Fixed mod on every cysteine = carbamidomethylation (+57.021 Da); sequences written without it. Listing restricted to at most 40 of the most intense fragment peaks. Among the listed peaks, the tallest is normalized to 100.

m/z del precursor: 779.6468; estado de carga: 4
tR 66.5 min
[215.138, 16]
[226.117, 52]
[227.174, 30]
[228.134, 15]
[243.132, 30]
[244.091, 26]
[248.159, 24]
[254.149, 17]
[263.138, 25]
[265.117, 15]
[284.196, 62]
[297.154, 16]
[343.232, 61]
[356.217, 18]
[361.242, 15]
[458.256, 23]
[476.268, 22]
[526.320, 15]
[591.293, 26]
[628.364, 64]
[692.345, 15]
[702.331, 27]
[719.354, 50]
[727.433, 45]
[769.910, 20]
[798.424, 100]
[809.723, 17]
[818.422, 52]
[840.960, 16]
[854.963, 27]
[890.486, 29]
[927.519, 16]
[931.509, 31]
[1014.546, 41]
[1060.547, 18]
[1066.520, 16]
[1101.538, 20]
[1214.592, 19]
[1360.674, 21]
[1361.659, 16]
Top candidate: AVLLEYPQAGQQDVDKGGWELVQDDLTK
Chance of being right: 90%
Modifications: none
Theoretical neutral mass: 3114.5510 Da
Mass error: +2.3 ppm
Matched intensity: 59%
Bond coverage: 13 of 27
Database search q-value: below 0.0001
Source protein: DUF1499 domain-containing protein (PTTT1_LOCUS21154, A0A8J9TL52)
Location: 89-116
Neutral mass: 3114.558 Da
Stretches of unproven order: A1-L3, L4-E5, P7-Q8, A9-K16, G17-W19, T27-K28
Fragment assignments:
215.138 internal-LT
226.117 internal-PQ
227.174 internal-LL
228.134 internal-VQ
243.132 internal-LE
244.091 internal-QD
248.159 y2
284.196 b3
297.154 internal-PQA
343.232 y3-H2O
356.217 internal-LLE
361.242 y3
458.256 y4-H2O
476.268 y4
526.320 b5
591.293 y5
702.331 y6-NH3
719.354 y6
809.723 y22+++
818.422 y7
931.509 y8
1060.547 y9
1101.538 y20++
1360.674 y12

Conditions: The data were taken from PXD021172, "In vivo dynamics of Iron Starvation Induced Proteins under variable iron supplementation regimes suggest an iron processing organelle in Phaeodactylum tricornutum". Source organism: Phaeodactylum tricornutum. The sample: material: cells. The enzyme used for digestion was trypsin. The experiment used Q Exactive Plus as its mass spectrometer.